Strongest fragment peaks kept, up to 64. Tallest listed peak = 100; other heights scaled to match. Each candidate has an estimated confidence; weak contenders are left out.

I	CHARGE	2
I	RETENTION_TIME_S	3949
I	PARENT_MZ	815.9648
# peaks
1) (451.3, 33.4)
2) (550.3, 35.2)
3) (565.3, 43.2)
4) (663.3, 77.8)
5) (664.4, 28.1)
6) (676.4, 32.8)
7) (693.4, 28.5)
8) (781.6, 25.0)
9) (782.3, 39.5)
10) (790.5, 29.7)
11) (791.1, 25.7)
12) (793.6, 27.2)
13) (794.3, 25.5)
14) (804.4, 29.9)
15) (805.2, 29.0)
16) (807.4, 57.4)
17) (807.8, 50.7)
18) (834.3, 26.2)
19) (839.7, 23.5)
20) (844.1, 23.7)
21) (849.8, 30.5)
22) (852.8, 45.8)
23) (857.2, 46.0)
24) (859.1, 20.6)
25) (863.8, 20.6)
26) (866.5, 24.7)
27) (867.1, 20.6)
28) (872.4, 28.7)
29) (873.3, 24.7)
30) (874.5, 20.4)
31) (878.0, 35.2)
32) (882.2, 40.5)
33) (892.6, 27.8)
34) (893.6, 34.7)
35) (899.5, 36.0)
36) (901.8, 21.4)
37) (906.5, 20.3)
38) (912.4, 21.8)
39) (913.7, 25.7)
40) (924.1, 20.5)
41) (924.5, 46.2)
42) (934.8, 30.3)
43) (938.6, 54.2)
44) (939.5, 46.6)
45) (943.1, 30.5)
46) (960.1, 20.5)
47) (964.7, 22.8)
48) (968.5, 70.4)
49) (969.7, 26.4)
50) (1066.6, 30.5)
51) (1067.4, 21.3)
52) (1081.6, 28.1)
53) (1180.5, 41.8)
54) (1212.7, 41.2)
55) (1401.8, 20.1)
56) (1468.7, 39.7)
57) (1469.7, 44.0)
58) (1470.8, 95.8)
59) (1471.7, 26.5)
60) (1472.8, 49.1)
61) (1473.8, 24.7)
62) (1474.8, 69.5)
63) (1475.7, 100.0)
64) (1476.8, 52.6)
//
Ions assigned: 663.3 (b3), 968.5 (y5), 938.6 (b5), 565.3 (y2), 1180.5 (b7), 1212.7 (y7), 550.3 (b2), 451.3 (y1), 1066.6 (b6), 804.4 (y4-NH3), 693.4 (y3), 664.4 (b3 M+1), 1081.6 (y6), 969.7 (y5 M+1), 1067.4 (b6 M+1)
Possible peptides:
1) [+304.2071]-NMLFQQNK[+304.2071], probability 99%
Mods: a TMTpro tag on the N-terminus and a TMTpro tag on K8 | Chemical formula: C60[13C]14H121N15[15N]4O19S | Mass error: -0.5 ppm | Intensity explained: 26%

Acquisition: The sample comes from Macaca mulatta. The sample: run type: fraction series; material: seminal fluid; mixed conditions: pre-THC, moderate THC, heavy THC and post-discontinuation samples plus pooled reference. The sample was digested using trypsin. Spectra were acquired on Orbitrap Fusion. Fragment tolerance: 0.5 m/z.